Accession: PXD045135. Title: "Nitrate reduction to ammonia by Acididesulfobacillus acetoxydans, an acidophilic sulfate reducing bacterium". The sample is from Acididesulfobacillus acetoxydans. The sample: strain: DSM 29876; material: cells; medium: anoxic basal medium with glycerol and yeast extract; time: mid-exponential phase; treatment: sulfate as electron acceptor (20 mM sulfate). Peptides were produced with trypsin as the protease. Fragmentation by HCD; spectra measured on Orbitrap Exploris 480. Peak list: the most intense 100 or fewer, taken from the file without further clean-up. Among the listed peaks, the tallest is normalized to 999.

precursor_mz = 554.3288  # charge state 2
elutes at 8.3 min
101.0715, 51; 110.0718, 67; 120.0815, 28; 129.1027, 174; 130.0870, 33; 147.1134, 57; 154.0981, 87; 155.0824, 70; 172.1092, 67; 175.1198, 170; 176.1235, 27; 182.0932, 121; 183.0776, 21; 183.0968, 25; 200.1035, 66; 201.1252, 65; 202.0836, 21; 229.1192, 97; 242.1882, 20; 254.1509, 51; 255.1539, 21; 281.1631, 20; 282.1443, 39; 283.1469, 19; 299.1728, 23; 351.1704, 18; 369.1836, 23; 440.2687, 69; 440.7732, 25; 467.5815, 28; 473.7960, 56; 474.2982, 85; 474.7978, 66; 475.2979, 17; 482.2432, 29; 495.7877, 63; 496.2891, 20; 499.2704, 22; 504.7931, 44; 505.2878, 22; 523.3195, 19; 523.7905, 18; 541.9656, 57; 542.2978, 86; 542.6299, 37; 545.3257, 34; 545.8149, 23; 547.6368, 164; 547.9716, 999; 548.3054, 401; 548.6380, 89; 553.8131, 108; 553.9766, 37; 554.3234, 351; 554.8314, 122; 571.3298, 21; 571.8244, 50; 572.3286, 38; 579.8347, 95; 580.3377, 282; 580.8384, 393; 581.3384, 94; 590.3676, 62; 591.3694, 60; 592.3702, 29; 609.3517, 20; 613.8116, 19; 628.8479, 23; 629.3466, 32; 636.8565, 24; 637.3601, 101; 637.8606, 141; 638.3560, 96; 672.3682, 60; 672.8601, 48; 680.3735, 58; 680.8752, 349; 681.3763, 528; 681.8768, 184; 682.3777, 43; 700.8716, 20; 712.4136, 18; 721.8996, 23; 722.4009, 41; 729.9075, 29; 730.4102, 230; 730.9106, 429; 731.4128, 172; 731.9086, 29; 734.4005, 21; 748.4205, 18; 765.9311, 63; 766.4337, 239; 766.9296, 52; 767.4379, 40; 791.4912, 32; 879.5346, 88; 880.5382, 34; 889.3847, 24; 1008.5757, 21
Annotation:
| m/z | ion |
|---|---|
| 120.08 | imm. F |
| 129.10 | y(1)-H2O |
| 130.09 | y(1)-NH3 |
| 147.11 | y(1) |
| 201.13 | a(2) |
| 229.12 | b(2) |
| 440.27 | y(7)^2+ |
| 440.77 | y(7)^2+ isotope |
| 495.79 | y(8)-H2O^2+ |
| 496.29 | y(8)-H2O^2+ isotope |
| 504.79 | y(8)^2+ |
| 523.32 | y(4) |
| 545.33 | parent-H2O^2+ |
| 545.81 | parent-NH3^2+ |
| 554.32 | parent^2+ |
| 879.53 | y(7) |
| 880.54 | y(7) isotope |
| 1008.58 | y(8) |
First choice: VELKDKTFK (prob. 0.90)
Modifications: none
Molecular formula: C51H86N12O15
Intensity explained: 14%
Measured neutral mass: 1106.643 Da